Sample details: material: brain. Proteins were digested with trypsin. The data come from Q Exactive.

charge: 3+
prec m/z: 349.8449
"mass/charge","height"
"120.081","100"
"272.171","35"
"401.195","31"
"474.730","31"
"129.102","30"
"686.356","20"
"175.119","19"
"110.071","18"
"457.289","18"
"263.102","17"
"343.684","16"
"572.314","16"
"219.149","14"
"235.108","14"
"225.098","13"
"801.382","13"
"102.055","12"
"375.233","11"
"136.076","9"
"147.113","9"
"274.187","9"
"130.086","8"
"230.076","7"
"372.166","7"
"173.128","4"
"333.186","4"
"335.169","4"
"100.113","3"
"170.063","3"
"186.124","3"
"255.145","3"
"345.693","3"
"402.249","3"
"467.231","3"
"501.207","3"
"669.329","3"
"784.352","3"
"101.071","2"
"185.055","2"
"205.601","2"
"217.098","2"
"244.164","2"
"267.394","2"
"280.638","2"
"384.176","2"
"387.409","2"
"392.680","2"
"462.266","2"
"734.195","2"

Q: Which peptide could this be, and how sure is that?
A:
1) VFDNDGKPR (very strong)

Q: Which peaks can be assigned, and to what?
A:
175.119,y1+
272.171,y2+
457.289,y4+
572.314,y5+
686.356,y6+
343.684,y6++
801.382,y7+
401.195,y7++
474.730,y8++
255.145,y2-NH3+
669.329,y6-NH3+
335.169,y6-NH3++
784.352,y7-NH3+
392.680,y7-NH3++
219.149,a2+
186.124,internal-GK
230.076,internal-DN
235.108,internal-FD-CO
263.102,internal-FD
120.081,Imm-F

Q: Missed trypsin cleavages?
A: Missed cleavages: none.

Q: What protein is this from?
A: Protein phosphatase 3 catalytic subunit alpha (Ppp3ca, P63328), residues 34 to 42.

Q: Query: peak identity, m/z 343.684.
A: m/z 343.684, ion y6++, the last 6 residues (NDGKPR), charge 2+.